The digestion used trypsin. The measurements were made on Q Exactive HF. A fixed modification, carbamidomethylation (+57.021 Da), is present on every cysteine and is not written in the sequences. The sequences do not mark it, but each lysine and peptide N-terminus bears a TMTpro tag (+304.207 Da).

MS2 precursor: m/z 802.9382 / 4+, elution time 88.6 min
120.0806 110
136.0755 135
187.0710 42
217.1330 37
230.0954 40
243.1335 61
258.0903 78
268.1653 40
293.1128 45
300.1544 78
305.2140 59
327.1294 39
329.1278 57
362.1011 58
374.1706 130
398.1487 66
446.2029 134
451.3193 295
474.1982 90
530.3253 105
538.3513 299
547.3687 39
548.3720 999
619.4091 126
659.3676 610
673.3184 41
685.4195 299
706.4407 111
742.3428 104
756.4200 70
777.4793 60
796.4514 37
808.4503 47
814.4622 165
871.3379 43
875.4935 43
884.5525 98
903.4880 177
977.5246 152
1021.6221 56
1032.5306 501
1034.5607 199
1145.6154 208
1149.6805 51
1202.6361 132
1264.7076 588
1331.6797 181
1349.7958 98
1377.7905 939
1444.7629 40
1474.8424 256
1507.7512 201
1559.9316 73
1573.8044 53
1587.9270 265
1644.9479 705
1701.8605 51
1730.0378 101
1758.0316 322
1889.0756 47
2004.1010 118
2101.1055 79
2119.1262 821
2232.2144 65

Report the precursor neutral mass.
That works out to 3207.724 Da: (m/z − 1.00728) × 4.

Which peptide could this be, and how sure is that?
1) IRPGGVHQDLPLGLMDDIYEFSK	0.99

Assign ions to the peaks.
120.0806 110 Imm-F
136.0755 135 Imm-Y
187.0710 42 ?
217.1330 37 ?
230.0954 40 ?
243.1335 61 ?
258.0903 78 ?
268.1653 40 int PLG
293.1128 45 int YE
300.1544 78 ?
305.2140 59 tag ion
327.1294 39 ?
329.1278 57 ?
362.1011 58 int MDD
374.1706 130 ?
398.1487 66 ?
446.2029 134 ?
451.3193 295 y1
474.1982 90 ?
530.3253 105 ?
538.3513 299 y2
547.3687 39 ?
548.3720 999 ?
619.4091 126 ?
659.3676 610 ?
673.3184 41 ?
685.4195 299 y3
706.4407 111 ?
742.3428 104 ?
756.4200 70 ?
777.4793 60 ?
796.4514 37 y4-H2O
808.4503 47 ?
814.4622 165 y4
871.3379 43 ?
875.4935 43 ?
884.5525 98 ?
903.4880 177 ?
977.5246 152 y5
1021.6221 56 b7
1032.5306 501 ?
1034.5607 199 ?
1145.6154 208 ?
1149.6805 51 b8
1202.6361 132 ?
1264.7076 588 b9
1331.6797 181 ?
1349.7958 98 a10
1377.7905 939 b10
1444.7629 40 ?
1474.8424 256 b11
1507.7512 201 ?
1559.9316 73 a12
1573.8044 53 ?
1587.9270 265 b12
1644.9479 705 b13
1701.8605 51 ?
1730.0378 101 a14
1758.0316 322 b14
1889.0756 47 b15
2004.1010 118 b16
2101.1055 79 b17-H2O
2119.1262 821 b17
2232.2144 65 b18

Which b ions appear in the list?
b7, b8, b9, b10, b11, b12, b13, b14, b15, b16, b17 and b18.

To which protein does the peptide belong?
NADH dehydrogenase [ubiquinone] iron-sulfur protein 2, mitochondrial (Ndufs2, Q641Y2), residues 227 to 249; number of other genes with the same peptide: 1.

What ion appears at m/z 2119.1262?
m/z 2119.1262 is assigned as b17, that is, the first 17 residues (IRPGGVHQDLPLGLMDD), charge 1+.